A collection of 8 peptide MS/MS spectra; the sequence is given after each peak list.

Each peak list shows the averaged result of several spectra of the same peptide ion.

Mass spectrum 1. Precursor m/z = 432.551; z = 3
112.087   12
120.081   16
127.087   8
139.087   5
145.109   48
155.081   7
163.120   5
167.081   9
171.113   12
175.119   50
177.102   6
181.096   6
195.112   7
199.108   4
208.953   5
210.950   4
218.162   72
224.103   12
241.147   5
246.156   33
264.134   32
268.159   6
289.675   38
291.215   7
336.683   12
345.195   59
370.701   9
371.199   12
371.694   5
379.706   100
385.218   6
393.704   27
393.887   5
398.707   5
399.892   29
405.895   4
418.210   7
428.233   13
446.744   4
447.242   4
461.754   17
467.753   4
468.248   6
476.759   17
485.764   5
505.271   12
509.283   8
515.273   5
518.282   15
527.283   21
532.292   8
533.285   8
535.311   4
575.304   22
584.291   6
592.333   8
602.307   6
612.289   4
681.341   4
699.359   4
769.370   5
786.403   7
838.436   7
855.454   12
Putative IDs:
- (+144.10)-TPPS(+79.97)PGFGRR [99%]
Calculated monoisotopic mass: 1294.6305 Da
Matched intensity: 61%
Protein match: Tensin-1 (Tns1, E9Q0S6)
Taxon: Mus musculus
What each peak is: 175.119 y1 | 535.311 y4 | 268.159 y4^2 | 592.333 y5 | 345.195 y6^2 | 246.156 b1 | 518.282 y4-17 | 575.304 y5-17 | 336.683 y6-17^2 | 379.706 y7-98^2 | 855.454 y8-98 | 428.233 y8-98^2 | 476.759 y9-98^2 | 509.283 b4-98 | 218.162 a1 | 399.892 precursor-98^3 | 127.087 PG-28 internal | 155.081 PG internal | 195.112 PP internal | 515.273 PGFGR internal | 112.087 R-17 immonium | 120.081 F immonium | 145.109 cleaved tag

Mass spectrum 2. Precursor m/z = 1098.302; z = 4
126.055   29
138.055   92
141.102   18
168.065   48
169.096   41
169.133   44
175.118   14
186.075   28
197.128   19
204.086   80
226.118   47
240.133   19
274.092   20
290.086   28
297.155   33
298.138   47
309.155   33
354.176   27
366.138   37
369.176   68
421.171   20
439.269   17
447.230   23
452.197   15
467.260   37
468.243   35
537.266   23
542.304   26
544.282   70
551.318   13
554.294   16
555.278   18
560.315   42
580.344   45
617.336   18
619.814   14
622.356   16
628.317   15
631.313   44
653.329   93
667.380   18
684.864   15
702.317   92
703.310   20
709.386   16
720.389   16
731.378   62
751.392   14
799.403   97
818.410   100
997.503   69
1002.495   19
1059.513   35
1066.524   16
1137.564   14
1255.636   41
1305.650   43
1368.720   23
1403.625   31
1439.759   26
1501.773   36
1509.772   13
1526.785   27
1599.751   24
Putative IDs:
- (+144.10)-QSSIGNSPSGPVLASPQAGIIPAEAVSMPVPAAS(+79.97)PTPASPASNR [90%]
Calculated monoisotopic mass: 4389.1798 Da
Matched intensity: 73%
Protein match: Ataxin-2 (Atxn2, O70305)
Taxon: Mus musculus
What each peak is: 175.118 y1 | 544.282 y5 | 631.313 y6 | 799.403 y8 | 997.503 y10 | 1403.625 y14 | 702.317 y14^2 | 1599.751 y16 | 447.230 b3 | 560.315 b4 | 617.336 b5 | 731.378 b6 | 818.410 b7 | 1002.495 b9 | 1059.513 b10 | 1255.636 b12 | 1368.720 b13 | 1439.759 b14 | 1526.785 b15 | 1066.524 y11-98 | 1137.564 y12-98 | 1305.650 y14-98 | 653.329 y14-98^2 | 1501.773 y16-98 | 751.392 y16-98^2 | 542.304 b4-18 | 1509.772 b15-17 | 141.102 PA-28 internal | 169.096 PA internal | 169.133 PV-28 internal | 197.128 PV internal | 226.118 PQ internal | 240.133 PAA internal | 297.155 PQA internal | 298.138 PAE internal | 354.176 PQAG internal | 369.176 PAEA internal | 467.260 PQAGI internal | 468.243 PAEAV internal | 551.318 PSGPVL internal | 555.278 PAEAVS internal | 580.344 PQAGII internal

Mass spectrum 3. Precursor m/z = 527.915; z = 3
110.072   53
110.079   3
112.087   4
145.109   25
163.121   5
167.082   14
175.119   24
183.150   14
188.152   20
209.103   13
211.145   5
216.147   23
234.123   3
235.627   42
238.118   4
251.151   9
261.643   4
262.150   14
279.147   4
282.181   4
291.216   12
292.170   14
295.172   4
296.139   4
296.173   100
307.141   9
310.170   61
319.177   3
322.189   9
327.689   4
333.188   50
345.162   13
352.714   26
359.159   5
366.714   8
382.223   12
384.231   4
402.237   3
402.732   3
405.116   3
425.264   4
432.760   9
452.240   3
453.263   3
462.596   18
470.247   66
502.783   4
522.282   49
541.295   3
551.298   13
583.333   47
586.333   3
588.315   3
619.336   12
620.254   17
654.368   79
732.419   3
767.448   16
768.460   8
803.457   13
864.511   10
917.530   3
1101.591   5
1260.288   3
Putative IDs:
- (+144.10)-APS(+79.97)AS(+79.97)PLAIHASR [99%]
Calculated monoisotopic mass: 1580.7235 Da
Matched intensity: 59%
Protein match: MICAL-like protein 1 (Micall1, Q8BGT6)
Taxon: Mus musculus
What each peak is: 175.119 y1 | 262.150 y2 | 333.188 y3 | 470.247 y4 | 235.627 y4^2 | 583.333 y5 | 292.170 y5^2 | 654.368 y6 | 327.689 y6^2 | 767.448 y7 | 384.231 y7^2 | 864.511 y8 | 432.760 y8^2 | 216.147 b1 | 452.240 y4-18 | 319.177 y6-17^2 | 502.783 y10-98^2 | 382.223 b3-98 | 453.263 b4-98 | 620.254 b5-98 | 188.152 a1 | 183.150 PL-28 internal | 209.103 HA internal | 211.145 PL internal | 251.151 IH internal | 282.181 PLA internal | 296.139 HAS internal | 322.189 AIH internal | 110.072 H immonium | 112.087 R-17 immonium | 145.109 cleaved tag | 768.460 y7 isotope

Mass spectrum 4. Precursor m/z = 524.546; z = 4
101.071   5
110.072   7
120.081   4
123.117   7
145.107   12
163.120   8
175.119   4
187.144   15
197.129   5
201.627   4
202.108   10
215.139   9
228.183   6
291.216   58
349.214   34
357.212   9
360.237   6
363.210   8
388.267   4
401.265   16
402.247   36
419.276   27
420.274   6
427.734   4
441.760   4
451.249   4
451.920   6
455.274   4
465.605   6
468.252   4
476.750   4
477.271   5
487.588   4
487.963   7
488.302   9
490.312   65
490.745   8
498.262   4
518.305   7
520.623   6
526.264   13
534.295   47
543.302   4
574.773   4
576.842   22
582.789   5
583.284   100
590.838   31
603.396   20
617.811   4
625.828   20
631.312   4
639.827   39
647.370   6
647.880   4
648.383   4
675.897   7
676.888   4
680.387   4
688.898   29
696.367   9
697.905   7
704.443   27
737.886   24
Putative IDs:
- (+144.10)-RRVS(+79.97)QEANLLTLAQK(+144.10) [99%]
Calculated monoisotopic mass: 2094.1554 Da
Matched intensity: 68%
What each peak is: 291.216 y1 | 419.276 y2 | 490.312 y3 | 603.396 y4 | 704.443 y5 | 490.745 b6^2 | 526.264 b7^2 | 583.284 b8^2 | 639.827 b9^2 | 696.367 b10^2 | 498.262 b11^3 | 401.265 y2-18 | 402.247 y2-17 | 201.627 y2-17^2 | 441.760 b6-98^2 | 477.271 b7-98^2 | 534.295 b8-98^2 | 574.773 b8-17^2 | 590.838 b9-98^2 | 631.312 b9-17^2 | 697.905 b11-98^2 | 737.886 b11-18^2 | 187.144 LT-28 internal | 197.129 LT-18 internal | 215.139 LT internal | 101.071 Q immonium | 145.107 cleaved tag | 420.274 y2 isotope

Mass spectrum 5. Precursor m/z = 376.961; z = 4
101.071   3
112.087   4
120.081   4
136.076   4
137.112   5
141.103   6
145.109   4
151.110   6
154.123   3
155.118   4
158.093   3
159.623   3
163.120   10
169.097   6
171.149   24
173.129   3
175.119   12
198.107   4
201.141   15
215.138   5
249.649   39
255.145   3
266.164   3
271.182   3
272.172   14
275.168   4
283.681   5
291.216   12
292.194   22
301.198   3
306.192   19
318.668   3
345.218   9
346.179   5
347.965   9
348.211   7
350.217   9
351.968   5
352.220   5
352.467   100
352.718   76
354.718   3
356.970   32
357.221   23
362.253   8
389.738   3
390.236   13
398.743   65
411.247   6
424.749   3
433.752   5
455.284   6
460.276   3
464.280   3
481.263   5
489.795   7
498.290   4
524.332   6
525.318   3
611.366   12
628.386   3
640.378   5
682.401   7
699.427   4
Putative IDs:
- (+144.10)-RQS(+79.97)LPASIRPR [99%]
Calculated monoisotopic mass: 1503.8157 Da
Matched intensity: 66%
Protein match: MAP7 domain-containing protein 1 (Map7d1, A2AJI0)
Taxon: Mus musculus
What each peak is: 175.119 y1 | 272.172 y2 | 271.182 y4^2 | 628.386 y5 | 699.427 y6 | 350.217 y6^2 | 398.743 y7^2 | 266.164 y7^3 | 455.284 y8^2 | 151.110 b1^2 | 215.138 b2^2 | 158.093 y1-17 | 255.145 y2-17 | 524.332 y4-17 | 682.401 y6-17 | 389.738 y7-18^2 | 489.795 y9-98^2 | 498.290 b3-98 | 249.649 b3-98^2 | 306.192 b4-98^2 | 354.718 b5-98^2 | 390.236 b6-98^2 | 433.752 b7-98^2 | 352.467 precursor-98^4 | 141.103 PA-28 internal | 169.097 PA internal | 357.221 SIR internal | 525.318 PASIR internal | 101.071 Q immonium | 112.087 R-17 immonium | 145.109 cleaved tag | 352.718 precursor-98^4 isotope

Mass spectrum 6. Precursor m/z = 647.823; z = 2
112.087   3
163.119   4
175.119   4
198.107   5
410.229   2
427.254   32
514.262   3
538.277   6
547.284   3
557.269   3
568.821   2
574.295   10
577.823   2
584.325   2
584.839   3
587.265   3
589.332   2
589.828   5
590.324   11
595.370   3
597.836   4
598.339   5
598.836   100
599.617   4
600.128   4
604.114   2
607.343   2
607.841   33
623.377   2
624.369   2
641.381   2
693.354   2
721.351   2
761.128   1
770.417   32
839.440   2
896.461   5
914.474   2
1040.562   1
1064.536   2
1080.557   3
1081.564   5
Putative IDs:
- (+144.10)-RGS(+79.97)PVPASSGR [99%]
Calculated monoisotopic mass: 1293.6312 Da
Matched intensity: 60%
Protein match: Ribosomal protein S6 kinase alpha-4 (Rps6ka4, Q9Z2B9)
Taxon: Mus musculus
What each peak is: 175.119 y1 | 574.295 y6 | 770.417 y8 | 721.351 b5 | 557.269 y6-17 | 839.440 y9-98 | 896.461 y10-98 | 427.254 b3-98 | 623.377 b5-98 | 693.354 a5 | 598.836 precursor-98^2 | 112.087 R-17 immonium

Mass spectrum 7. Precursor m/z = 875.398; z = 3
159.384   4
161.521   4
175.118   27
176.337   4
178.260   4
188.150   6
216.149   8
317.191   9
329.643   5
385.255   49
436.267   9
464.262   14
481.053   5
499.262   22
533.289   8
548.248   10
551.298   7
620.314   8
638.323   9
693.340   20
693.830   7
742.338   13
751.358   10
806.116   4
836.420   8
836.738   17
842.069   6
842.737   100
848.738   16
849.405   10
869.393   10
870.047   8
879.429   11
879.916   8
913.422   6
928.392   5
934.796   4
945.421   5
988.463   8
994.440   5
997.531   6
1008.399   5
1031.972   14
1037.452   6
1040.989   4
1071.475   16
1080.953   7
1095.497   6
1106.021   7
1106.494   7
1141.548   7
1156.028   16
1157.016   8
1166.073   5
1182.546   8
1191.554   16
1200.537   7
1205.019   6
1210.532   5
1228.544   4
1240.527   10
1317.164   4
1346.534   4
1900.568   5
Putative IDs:
- (+144.10)-ATFSSMSGLDSVSDSGEGRGS(+79.97)PLR [95%]
Calculated monoisotopic mass: 2623.1707 Da
Matched intensity: 69%
What each peak is: 175.118 y1 | 385.255 y3 | 1095.497 y10 | 548.248 y10^2 | 1210.532 y11 | 742.338 y14^2 | 928.392 y18^2 | 1037.452 y20^2 | 1080.953 y21^2 | 1205.019 y23^2 | 216.149 b1 | 317.191 b2 | 464.262 b3 | 551.298 b4 | 638.323 b5 | 913.422 b8 | 1141.548 b10 | 1228.544 b11 | 997.531 y10-98 | 499.262 y10-98^2 | 693.340 y14-98^2 | 879.429 y18-98^2 | 988.463 y20-98^2 | 1031.972 y21-98^2 | 1156.028 y23-98^2 | 533.289 b4-18 | 620.314 b5-18 | 751.358 b6-18 | 1071.475 b21-98^2 | 188.150 a1 | 436.267 a3 | 842.737 precursor-98^3 | 869.393 precursor-18^3 | 693.830 y14-98^2 isotope

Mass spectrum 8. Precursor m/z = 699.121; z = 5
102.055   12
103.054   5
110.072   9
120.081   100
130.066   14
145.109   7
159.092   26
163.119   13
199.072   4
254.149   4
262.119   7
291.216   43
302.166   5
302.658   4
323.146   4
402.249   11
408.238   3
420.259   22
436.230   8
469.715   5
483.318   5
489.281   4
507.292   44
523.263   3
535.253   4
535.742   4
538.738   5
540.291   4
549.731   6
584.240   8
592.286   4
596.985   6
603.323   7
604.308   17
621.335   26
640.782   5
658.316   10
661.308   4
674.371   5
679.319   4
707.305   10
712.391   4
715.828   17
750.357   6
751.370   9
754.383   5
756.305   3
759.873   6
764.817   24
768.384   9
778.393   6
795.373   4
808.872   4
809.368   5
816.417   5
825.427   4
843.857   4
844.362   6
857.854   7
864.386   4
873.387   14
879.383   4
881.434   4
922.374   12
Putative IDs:
- (+144.10)-RLS(+79.97)ENNC(+57.02)SLDDWEIGAGHLSSSAFNSEK(+144.10) [85%]
- (+144.10)-RLSENNC(+57.02)S(+79.97)LDDWEIGAGHLSSSAFNSEK(+144.10) [5%]
Calculated monoisotopic mass: 3490.5704 Da
Matched intensity: 77%
Protein match: LIM domain and actin-binding protein 1 (Lima1, Q9ERG0)
Taxon: Mus musculus
What each peak is, taking the likeliest candidate: 291.216 y1 | 420.259 y2 | 507.292 y3 | 254.149 y3^2 | 621.335 y4 | 469.715 b6^2 | 549.731 b7^2 | 707.305 b10^2 | 764.817 b11^2 | 857.854 b12^2 | 922.374 b13^2 | 402.249 y2-18 | 489.281 y3-18 | 603.323 y4-18 | 604.308 y4-17 | 302.166 y4-18^2 | 302.658 y4-17^2 | 751.370 y5-17 | 759.873 y14-17^2 | 816.417 y15-17^2 | 483.318 b3-98 | 584.240 b8-18^2 | 640.782 b9-18^2 | 658.316 b10-98^2 | 715.828 b11-98^2 | 756.305 b11-17^2 | 808.872 b12-98^2 | 873.387 b13-98^2 | 262.119 FN internal | 323.146 GAGH internal | 102.055 E immonium | 110.072 H immonium | 120.081 F immonium | 159.092 W immonium | 145.109 cleaved tag | 809.368 b12-98^2 isotope

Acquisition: Derived from Mus musculus. Fragmented using HCD.